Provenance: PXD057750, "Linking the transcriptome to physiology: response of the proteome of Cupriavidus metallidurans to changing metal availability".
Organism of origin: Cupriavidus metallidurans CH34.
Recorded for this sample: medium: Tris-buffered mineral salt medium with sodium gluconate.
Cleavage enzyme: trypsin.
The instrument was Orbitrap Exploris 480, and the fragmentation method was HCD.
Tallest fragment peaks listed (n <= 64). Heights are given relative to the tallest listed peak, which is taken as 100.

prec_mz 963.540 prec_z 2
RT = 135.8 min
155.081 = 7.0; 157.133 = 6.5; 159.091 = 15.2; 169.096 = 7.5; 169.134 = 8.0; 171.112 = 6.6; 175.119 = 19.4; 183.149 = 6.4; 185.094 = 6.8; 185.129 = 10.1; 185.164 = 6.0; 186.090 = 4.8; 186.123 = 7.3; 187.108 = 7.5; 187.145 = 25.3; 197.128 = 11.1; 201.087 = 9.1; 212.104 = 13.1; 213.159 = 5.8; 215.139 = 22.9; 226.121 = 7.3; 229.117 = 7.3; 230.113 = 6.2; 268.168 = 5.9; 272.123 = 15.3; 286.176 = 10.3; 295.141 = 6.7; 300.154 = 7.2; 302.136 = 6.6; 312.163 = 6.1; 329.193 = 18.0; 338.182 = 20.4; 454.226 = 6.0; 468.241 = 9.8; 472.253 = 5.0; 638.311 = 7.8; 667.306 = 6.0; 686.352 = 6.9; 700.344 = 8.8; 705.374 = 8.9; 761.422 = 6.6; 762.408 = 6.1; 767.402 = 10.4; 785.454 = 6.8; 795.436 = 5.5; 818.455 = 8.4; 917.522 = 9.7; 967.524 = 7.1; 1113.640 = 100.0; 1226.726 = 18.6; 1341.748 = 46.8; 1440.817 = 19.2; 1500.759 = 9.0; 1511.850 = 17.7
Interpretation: TIAEAVDLPVVLYNVPGR
Reliability: 99%
Next best: none in contention
Elemental formula: C88H144N22O26; Organism: Cupriavidus metallidurans; Measured neutral mass: 1925.065 Da; Residues the ladder does not order: T1-I2, P9-V10, Y13-V15, P16-G17
What each peak is: int. PG = 155.081 | int. IA-CO = 157.133 | int. AV = 171.112 | y1 = 175.119 | int. IA = 185.129 | int. VL-CO = 185.164 | a2 = 187.145 | b2-H2O = 197.128 | int. AE = 201.087 | int. VL = 213.159 | b2 = 215.139 | int. DL = 229.117 | b3-H2O = 268.168 | int. AEA = 272.123 | b3 = 286.176 | int. EAV = 300.154 | y3-NH3 = 312.163 | y3 = 329.193 | b5-H2O = 468.241 | b7 = 700.344 | y6 = 705.374 | b8-H2O = 795.436 | y7 = 818.455 | y8 = 917.522 | y10 = 1113.640 | y11 = 1226.726 | y12 = 1341.748 | y13 = 1440.817 | y14 = 1511.850